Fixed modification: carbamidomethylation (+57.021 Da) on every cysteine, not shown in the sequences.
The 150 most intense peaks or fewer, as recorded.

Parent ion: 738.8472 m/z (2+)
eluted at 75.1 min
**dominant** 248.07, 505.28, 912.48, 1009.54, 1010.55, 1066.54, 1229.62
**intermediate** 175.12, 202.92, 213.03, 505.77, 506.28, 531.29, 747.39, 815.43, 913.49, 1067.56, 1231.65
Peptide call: SCYGPPNGIQVER
Reliability: 99%
Mods: only the fixed ones
Molecular formula: C62H97N19O21S
Precursor mass error: -1.9 ppm
Share of listed intensity explained: 66%
Bond coverage: 6 of 12
Order taken from the database: S1-C2, Y3-G4, N7-I9, Q10-E12
Ion assignments:
1009.54 y9
505.28 y9(2+)
248.07 b2
1229.62 y11
912.48 y8
1010.55 y9 isotope
913.49 y8 isotope
815.43 y7
175.12 y1
531.29 y4

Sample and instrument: Digestion: trypsin. Spectra from Q Exactive.